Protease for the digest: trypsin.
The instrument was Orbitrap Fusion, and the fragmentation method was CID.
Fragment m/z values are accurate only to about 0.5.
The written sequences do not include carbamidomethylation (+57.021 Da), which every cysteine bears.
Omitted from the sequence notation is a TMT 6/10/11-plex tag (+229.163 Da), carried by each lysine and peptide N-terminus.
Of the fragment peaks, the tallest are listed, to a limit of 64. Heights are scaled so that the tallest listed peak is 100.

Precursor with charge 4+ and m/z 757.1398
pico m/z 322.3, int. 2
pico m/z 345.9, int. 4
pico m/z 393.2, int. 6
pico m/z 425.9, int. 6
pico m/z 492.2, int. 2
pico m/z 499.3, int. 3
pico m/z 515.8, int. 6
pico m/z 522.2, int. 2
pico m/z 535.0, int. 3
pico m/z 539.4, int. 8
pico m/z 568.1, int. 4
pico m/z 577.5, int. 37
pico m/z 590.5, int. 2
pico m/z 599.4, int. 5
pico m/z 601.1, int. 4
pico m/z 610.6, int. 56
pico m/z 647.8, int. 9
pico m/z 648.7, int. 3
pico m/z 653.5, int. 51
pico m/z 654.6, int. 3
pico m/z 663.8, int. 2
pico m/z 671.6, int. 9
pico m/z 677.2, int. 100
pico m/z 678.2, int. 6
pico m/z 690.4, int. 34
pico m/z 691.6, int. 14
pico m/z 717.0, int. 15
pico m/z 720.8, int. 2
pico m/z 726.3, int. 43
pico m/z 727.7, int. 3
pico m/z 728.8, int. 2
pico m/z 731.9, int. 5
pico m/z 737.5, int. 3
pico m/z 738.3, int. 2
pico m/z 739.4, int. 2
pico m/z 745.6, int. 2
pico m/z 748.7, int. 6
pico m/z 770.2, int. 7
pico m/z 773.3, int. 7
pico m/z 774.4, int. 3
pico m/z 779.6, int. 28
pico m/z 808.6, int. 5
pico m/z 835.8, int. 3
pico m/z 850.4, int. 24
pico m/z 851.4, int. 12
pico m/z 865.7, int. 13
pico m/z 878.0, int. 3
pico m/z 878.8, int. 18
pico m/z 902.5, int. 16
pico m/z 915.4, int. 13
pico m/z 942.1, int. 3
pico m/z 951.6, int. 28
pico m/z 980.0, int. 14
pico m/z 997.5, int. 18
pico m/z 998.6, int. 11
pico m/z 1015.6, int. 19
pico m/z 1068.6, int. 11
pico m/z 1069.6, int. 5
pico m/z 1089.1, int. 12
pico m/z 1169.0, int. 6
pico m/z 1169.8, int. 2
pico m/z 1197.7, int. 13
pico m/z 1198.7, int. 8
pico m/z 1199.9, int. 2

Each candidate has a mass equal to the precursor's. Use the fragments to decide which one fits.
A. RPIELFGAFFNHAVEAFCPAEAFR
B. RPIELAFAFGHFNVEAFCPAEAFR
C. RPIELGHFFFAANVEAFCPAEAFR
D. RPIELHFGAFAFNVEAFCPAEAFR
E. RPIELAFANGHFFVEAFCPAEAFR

C, sequence RPIELGHFFFAANVEAFCPAEAFR.

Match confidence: firm, 99%
Fragment matches: 677.2: b16+++, 610.6: b14+++, 653.5: b15+++, 726.3: b17+++, 577.5: b13+++, 690.4: y6, 779.6: b18+++, 951.6: b23+++, 850.4: y7, 878.8: b21+++, 997.5: y8, 902.5: b22+++, 980.0: b15++, 865.7: b13++, 1197.7: y10, 851.4: y7 13C, 998.6: y8 13C, 1068.6: y9, 539.4: b12+++, 1198.7: y10 13C, 393.2: y3, 425.9: y7++, 808.6: b12++, 599.4: y10++, 1069.6: y9 13C, 737.5: b10++, 535.0: y9++, 522.2: y4, 322.3: y2